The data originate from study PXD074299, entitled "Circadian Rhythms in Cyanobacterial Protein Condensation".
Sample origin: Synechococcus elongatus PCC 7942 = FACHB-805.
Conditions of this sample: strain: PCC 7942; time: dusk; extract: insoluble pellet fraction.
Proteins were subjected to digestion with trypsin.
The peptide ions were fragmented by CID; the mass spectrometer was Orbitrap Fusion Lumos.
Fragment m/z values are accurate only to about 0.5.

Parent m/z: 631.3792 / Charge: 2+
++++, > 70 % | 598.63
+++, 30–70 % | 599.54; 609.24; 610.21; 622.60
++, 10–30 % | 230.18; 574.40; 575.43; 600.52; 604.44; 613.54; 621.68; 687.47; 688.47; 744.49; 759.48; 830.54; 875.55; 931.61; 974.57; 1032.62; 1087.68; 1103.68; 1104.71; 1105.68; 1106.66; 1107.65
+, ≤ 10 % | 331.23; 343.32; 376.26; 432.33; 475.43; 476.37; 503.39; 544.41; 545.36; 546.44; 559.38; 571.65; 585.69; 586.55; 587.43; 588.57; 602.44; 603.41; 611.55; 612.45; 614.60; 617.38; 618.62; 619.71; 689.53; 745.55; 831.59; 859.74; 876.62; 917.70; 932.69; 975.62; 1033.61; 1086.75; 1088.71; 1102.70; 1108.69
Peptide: (tmt)-TTAALGMVLR - 99%
Formula: C52[13C]4H101N14[15N]O15S
Precursor error: +0.9 ppm
Matched intensity: 33%
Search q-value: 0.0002
Source protein: Cob(I)yrinic acid a,c-diamide adenosyltransferase (Synpcc7942_0957, Q31PN2)
Protein positions: 58-67
Organism: Synechococcus elongatus
Neutral mass: 1260.744 Da
Order taken from the database: none
Interpreted peaks:
- 622.60: p-H2O²⁺
- 744.49: b6
- 931.61: y9
- 974.57: b8
- 875.55: b7
- 574.40: b4
- 759.48: y7
- 1087.68: b9
- 830.54: y8
- 687.47: b5
- 688.47: y6
- 503.39: b3
- 1088.71: b9+i
- 932.69: y9+i
- 331.23: b1
- 975.62: b8+i
- 876.62: b7+i
- 745.55: b6+i
- 475.43: a3
- 831.59: y8+i
- 432.33: b2
- 689.53: y6+i